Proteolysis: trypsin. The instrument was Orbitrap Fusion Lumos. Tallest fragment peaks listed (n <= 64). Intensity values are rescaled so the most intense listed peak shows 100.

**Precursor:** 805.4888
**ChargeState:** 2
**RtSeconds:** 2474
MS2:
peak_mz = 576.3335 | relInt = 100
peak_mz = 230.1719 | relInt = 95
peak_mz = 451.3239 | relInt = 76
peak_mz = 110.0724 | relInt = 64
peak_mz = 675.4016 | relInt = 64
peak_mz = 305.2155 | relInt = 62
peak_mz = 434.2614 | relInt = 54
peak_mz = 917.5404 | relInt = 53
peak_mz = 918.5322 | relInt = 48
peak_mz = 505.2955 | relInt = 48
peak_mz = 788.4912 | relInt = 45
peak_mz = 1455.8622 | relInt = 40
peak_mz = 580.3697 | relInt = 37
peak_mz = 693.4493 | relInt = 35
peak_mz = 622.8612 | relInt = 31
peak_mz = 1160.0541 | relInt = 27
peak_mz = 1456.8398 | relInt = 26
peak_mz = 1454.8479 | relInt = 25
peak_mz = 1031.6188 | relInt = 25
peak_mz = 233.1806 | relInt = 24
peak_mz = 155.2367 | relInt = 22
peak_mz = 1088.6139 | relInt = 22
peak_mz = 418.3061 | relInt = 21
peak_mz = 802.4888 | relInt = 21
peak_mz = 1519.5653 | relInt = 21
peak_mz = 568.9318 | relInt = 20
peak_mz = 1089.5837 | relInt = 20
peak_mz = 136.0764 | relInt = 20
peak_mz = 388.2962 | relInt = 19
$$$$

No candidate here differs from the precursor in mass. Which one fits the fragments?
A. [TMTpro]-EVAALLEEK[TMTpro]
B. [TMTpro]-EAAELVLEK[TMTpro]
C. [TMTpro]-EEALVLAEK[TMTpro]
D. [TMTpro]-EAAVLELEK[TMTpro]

D fits best.

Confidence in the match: 99%
Fragment ions: 576.3335 -> b_3; 451.3239 -> y_1; 675.4016 -> b_4; 305.2155 -> cleaved tag; 434.2614 -> b_1; 917.5404 -> b_6; 918.5322 -> y_5-NH3; 505.2955 -> b_2; 788.4912 -> b_5; 580.3697 -> y_2; 693.4493 -> y_3